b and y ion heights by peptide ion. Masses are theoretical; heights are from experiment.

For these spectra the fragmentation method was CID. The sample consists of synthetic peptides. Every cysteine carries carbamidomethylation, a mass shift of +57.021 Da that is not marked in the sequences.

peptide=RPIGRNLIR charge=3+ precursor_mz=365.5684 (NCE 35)
175.12 31 y1
254.16 8 b2
288.20 12 y2
290.69 12 b5^2
336.22 4 y5^2
347.71 27 b6^2
401.29 8 y3
404.25 27 b7^2
421.27 8 y7^2
424.27 12 b4
460.79 50 b8^2
469.80 100 y8^2
515.33 15 y4

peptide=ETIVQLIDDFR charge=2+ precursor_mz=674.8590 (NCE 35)
231.10 2 b2
322.19 27 y2
344.18 11 b3
437.21 16 y3
443.25 15 b4
453.74 3 y7^2
503.27 12 y8^2
552.24 100 y4
559.81 10 y9^2
571.31 13 b5
610.34 1 y10^2
665.33 83 y5
684.39 9 b6
778.41 72 y6
797.48 21 b7
906.47 75 y7
912.50 7 b8
1005.54 35 y8
1027.53 10 b9
1118.62 9 y9
1174.60 4 b10

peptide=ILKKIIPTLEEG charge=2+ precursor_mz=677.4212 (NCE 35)
227.18 2 b2
334.12 3 y3
355.27 3 b3
447.21 2 y4
483.37 12 b4
510.86 3 b9^2
548.26 1 y5
564.34 12 y10^2
575.38 41 b10^2
596.45 18 b5
620.88 5 y11^2
639.91 82 b11^2
645.31 98 y6
709.53 100 b6
758.39 17 y7
806.59 4 b7
871.48 2 y8
907.63 6 b8
999.57 9 y9
1020.72 18 b9
1127.67 8 y10
1149.76 12 b10

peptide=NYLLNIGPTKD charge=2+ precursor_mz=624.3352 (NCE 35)
259.13 2 y5^2
262.14 12 y2
278.11 24 b2
363.19 20 y3
372.70 3 y7^2
391.20 30 b3
460.24 70 y4
485.78 8 y9^2
504.28 53 b4
517.26 100 y5
557.82 24 b10^2
567.31 18 y10^2
630.35 11 y6
731.41 44 b6
744.39 74 y7
788.43 30 b7
857.47 73 y8
885.48 3 b8
970.56 27 y9
986.53 18 b9
1114.63 2 b10

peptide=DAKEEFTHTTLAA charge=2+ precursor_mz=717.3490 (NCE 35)
274.18 2 y3
315.17 1 b3
375.22 1 y4
444.21 5 b4
476.27 2 y5
530.24 2 b9^2
573.25 9 b5
580.76 11 b10^2
613.33 8 y6
624.32 13 y11^2
637.31 46 b11^2
659.84 25 y12^2
672.83 100 b12^2
821.37 5 b7
861.45 7 y8
958.43 10 b8
990.49 6 y9
1059.47 9 b9
1119.53 8 y10
1160.52 5 b10
1273.61 3 b11

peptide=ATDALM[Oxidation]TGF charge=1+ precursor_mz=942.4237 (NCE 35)
288.12 3 b3
324.16 2 y3
359.16 5 b4
471.19 67 y4
472.24 25 b5
584.27 27 y5
619.28 100 b6
655.31 10 y6
720.32 83 b7
770.34 18 y7
777.34 73 b8

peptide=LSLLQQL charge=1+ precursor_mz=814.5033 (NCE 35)
260.16 4 y2
314.21 7 b3
388.22 18 y3
427.29 15 b4
501.30 14 y4
555.35 70 b5
614.39 26 y5
683.41 100 b6
701.42 12 y6

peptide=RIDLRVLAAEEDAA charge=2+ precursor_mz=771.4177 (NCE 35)
270.19 2 b2
385.22 30 b3
433.78 1 b7^2
469.30 2 b8^2
498.30 4 b4
504.82 2 b9^2
534.20 7 y5
569.34 10 b10^2
579.31 1 y11^2
605.24 1 y6
633.86 7 b11^2
654.40 4 b5
676.28 2 y7
691.38 100 b12^2
693.37 3 y13^2
726.89 23 b13^2
753.47 32 b6
866.56 2 b7
937.59 1 b8
1008.63 8 b9
1044.53 1 y10
1157.62 36 y11
1272.64 1 y12

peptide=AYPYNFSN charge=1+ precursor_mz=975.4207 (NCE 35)
481.20 2 y4
609.27 8 b5
741.32 100 y6
756.34 23 b6
843.37 10 b7

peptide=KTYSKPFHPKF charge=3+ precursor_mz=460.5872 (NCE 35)
166.09 15 y1
197.11 2 b3^2
240.63 1 b4^2
264.65 2 y4^2
294.18 2 y2
304.67 2 b5^2
338.18 3 y5^2
386.71 22 y6^2
391.23 16 y3
393.21 3 b3
426.73 2 b7^2
450.76 2 y7^2
480.25 2 b4
494.27 3 y8^2
495.26 17 b8^2
528.29 1 y4
543.79 5 b9^2
575.81 14 y9^2
607.84 100 b10^2
608.34 41 b5
626.33 65 y10^2
772.41 5 y6
989.52 1 b8

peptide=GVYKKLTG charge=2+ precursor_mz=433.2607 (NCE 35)
157.10 10 b2
177.09 9 y2
290.17 2 y3
320.16 4 b3
345.22 2 b6^2
355.22 100 y6^2
395.74 11 b7^2
404.75 12 y7^2
418.27 16 y4
546.36 22 y5
576.35 6 b5
689.43 14 b6
709.42 49 y6

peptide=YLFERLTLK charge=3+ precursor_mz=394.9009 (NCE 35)
277.15 10 b2
380.24 6 y6^2
453.77 100 y7^2
510.32 12 y8^2

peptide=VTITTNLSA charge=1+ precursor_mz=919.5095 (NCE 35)
404.21 2 y4
415.26 2 b4
505.26 11 y5
516.30 3 b5
606.31 21 y6
630.35 22 b6
719.39 13 y7
743.43 100 b7
820.44 1 y8
830.46 48 b8

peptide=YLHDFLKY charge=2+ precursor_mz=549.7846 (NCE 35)
182.08 6 y1
277.15 9 b2
310.18 13 y2
411.71 100 y6^2
414.21 14 b3
423.26 3 y3
459.25 36 b7^2
468.25 18 y7^2
529.24 10 b4
570.33 9 y4
676.31 9 b5
685.36 17 y5
789.39 79 b6
822.41 46 y6
917.49 15 b7
935.50 3 y7